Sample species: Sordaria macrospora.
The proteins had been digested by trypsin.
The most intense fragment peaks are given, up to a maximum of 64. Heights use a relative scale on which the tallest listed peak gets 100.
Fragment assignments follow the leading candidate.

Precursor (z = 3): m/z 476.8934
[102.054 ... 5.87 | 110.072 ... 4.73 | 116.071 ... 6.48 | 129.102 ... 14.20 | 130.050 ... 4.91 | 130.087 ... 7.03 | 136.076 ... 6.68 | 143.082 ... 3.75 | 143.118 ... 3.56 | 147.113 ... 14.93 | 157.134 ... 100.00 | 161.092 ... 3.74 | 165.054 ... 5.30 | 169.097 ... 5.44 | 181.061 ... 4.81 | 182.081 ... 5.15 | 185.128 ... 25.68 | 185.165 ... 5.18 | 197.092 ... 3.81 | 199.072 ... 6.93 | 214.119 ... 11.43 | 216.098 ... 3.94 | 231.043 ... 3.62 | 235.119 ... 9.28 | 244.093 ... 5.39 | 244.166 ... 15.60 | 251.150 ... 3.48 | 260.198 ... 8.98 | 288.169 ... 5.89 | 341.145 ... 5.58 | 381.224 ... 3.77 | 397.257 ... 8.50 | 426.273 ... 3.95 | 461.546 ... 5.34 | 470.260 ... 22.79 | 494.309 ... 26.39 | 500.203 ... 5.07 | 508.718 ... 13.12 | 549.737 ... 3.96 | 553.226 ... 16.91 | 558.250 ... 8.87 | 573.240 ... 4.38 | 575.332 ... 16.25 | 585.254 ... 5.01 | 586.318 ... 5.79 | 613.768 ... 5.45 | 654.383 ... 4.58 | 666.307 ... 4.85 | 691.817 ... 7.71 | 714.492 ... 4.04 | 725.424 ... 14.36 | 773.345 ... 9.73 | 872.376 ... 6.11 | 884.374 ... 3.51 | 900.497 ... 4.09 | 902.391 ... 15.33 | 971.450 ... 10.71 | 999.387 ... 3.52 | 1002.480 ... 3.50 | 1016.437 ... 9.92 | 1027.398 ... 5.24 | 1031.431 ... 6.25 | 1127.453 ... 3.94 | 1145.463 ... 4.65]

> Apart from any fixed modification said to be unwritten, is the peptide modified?
Yes, specifically glutathionylation on C6.

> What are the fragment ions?
102.054	immonium E
110.072	immonium H
129.102	y1-H2O
130.087	y1-NH3
147.113	y1
157.134	a2
185.128	b2
214.119	int. VN
216.098	int. NE-CO
235.119	int. PH
244.093	int. NE
251.150	int. HL
260.198	y2
397.257	y3
494.309	y4
573.240	y7++
613.768	y8-H2O++
902.391	y5
1031.431	y6
1127.453	y7-H2O
1145.463	y7

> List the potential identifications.
- AIVNEC(gsh)PHLK - 90%

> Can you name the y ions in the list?
y1, y2, y3, y4, y5, y6 and y7.